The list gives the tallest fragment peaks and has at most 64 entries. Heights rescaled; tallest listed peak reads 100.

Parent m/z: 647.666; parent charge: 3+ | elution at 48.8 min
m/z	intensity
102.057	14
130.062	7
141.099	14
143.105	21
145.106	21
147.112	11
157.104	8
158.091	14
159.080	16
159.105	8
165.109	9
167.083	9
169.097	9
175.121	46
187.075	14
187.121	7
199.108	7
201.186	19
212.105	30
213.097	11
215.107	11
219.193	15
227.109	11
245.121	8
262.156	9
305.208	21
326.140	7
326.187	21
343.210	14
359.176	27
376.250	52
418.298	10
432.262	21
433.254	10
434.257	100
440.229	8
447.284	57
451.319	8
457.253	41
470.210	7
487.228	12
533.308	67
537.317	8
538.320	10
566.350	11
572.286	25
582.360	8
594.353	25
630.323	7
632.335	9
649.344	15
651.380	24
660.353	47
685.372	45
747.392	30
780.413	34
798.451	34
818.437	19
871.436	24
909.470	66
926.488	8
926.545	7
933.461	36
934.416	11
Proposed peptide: [iTRAQ8plex]-AAFGEEVDAVDTGISR
Assignment confidence: confident
Other possibilities: none found
Modified residues: an iTRAQ 8-plex tag on the N-terminus
Theoretical neutral mass: 1939.9794 Da
Matched intensity: 41%
Cleavages seen: 13 of 15
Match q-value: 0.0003
Protein: DNA fragmentation factor subunit alpha (DFFA, O00273)
Location: 214-229
Neutral mass: 1939.976 Da
Peak annotations: 158.091: y1-NH3; 175.121: y1; 245.121: y2-NH3; 262.156: y2; 376.250: b1; 432.262: y4; 447.284: b2; 533.308: y5; 566.350: a3; 572.286: y11-H2O++; 594.353: b3; 630.323: y6-H2O; 651.380: b4; 747.392: y7; 780.413: b5; 818.437: y8; 909.470: b6; 933.461: y9

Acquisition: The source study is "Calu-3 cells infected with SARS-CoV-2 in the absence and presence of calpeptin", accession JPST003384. This one is from Homo sapiens. Cell lysate proteins digested and fractionated (apparently cation exchange, CEX fractions); 85 min LC gradient on a TripleTOF 5600. Experimental condition: strain: Calu-3; material: cells. Peptides were produced with trypsin as the protease. What were the spectra measured on? TripleTOF 5600.